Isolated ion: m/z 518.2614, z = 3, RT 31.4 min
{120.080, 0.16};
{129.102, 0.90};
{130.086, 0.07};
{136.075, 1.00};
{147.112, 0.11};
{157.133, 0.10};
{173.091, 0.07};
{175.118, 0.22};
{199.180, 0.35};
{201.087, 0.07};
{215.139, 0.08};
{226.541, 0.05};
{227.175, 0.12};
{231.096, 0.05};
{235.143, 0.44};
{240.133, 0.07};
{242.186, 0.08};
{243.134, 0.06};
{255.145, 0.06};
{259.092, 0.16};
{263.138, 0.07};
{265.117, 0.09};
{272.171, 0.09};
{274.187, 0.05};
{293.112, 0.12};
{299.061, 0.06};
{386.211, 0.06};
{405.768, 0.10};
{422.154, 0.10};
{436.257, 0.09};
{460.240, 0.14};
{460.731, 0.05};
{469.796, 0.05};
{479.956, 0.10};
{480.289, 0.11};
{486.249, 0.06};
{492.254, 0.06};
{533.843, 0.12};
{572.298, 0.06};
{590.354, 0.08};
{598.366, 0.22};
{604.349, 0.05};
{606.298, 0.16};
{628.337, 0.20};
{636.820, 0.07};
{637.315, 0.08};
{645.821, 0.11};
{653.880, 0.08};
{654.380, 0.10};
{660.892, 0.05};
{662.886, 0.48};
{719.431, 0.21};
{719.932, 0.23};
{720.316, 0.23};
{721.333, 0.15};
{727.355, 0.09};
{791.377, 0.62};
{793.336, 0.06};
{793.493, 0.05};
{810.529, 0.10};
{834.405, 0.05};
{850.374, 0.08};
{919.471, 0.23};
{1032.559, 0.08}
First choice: VYEELKANGYNPR
Confidence in the match: almost certain, 99%
Formula: C69H105N19O22
Theoretical neutral mass: 1551.7682 Da
Error: -3.7 ppm
Matched intensity: 38%
Backbone bonds with an ion: 9 of 12
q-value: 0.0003
Source protein: PLP-dependent enzyme possibly involved in cell wall biogenesis (Ferpe_1104, H9UCG5)
Residues: 294-306
Order taken from the database: A7-N8, G9-Y10
Fragment ions: 136.075 (imm. Y); 791.377 (y7); 235.143 (a2); 919.471 (y8); 175.118 (y1); 606.298 (y5); 460.240 (y8(2+)); 645.821 (y11(2+)); 422.154 (int YEE); 272.171 (y2); 727.355 (y12(2+)); 637.315 (y11-NH3(2+)); 1032.559 (y9); 263.138 (b2); 636.820 (y11-H2O(2+)); 255.145 (y2-NH3); 572.298 (y10-H2O(2+)); 386.211 (y3)

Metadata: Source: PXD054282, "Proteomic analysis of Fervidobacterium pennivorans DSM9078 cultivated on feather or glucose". Origin (species): Fervidobacterium pennivorans DSM 9078. Experimental condition: strain: DSM 9078; genome: CP003260. Protease for the digest: trypsin. The instrument used was Orbitrap Exploris 480.